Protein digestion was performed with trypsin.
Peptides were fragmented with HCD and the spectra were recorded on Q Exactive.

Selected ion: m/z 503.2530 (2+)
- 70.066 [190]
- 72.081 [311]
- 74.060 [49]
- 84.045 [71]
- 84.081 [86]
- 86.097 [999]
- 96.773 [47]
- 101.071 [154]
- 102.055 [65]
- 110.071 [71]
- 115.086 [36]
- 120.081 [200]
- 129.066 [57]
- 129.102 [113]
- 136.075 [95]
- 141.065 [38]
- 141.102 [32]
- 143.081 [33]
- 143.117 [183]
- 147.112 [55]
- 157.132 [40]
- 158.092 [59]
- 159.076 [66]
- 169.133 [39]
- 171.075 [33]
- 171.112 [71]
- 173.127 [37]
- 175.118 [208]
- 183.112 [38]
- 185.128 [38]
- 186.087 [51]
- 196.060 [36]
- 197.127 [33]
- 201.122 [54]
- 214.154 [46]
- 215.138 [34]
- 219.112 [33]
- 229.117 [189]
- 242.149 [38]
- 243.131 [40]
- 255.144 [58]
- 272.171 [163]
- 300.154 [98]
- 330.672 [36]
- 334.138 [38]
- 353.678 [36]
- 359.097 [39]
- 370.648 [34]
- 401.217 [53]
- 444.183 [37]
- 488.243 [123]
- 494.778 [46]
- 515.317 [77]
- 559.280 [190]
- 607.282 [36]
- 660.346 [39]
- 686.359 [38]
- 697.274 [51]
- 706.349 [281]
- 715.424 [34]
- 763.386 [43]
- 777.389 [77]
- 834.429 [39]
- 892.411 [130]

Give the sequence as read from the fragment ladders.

The precursor at m/z 503.2530, charge 2+, has a neutral mass of 1004.491 Da.

y ladder (C-terminus first), start = water + proton (19.018):
y1 175.118: +156.100 = R
y2 272.171: +97.053 = P
y3 401.217: +129.046 = E
y4 488.243: +87.026 = S
y5 559.280: +71.037 = A
y6 706.349: +147.069 = F
y7 777.389: +71.040 = A
y8 892.411: +115.022 = a mass that would fit D
Going from the last y ion to the whole peptide (MH+): 113.09 = L/I

The b-ion series, read from the N-terminus, with a start of 1.007 (one proton):
b2 229.117: +228.110 = a gap consistent with D + L/I, or E + V, or M + P
b3 300.154: +71.037 = A

The steps fix L(115.022 Da)AFASEPR, where a mass stands for residues that they leave open. Leu and Ile weigh the same, so both are written L.

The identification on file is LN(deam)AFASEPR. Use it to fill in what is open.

115.022 Da is N(deam), whose residues add up to 115.027.
Whole peptide: calculated 1004.493 Da, measured 1004.491.

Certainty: almost certain, 99%
Explained peaks:
ion	m/z
y1	175.12
y2	272.17
y3	401.22
y4	488.24
y5	559.28
y6	706.35
y6^2	353.68
y7	777.39
y8	892.41
b2	229.12
b3	300.15
y1-NH3	158.09
y2-NH3	255.14
a2	201.12
int(AS-H2O)	141.07
int(AS)	159.08
int(AF)	219.11
int(N(deam)AF)	334.14
imm P	70.07
imm E-H2O	84.05
imm L/I	86.10
imm E	102.06
imm F	120.08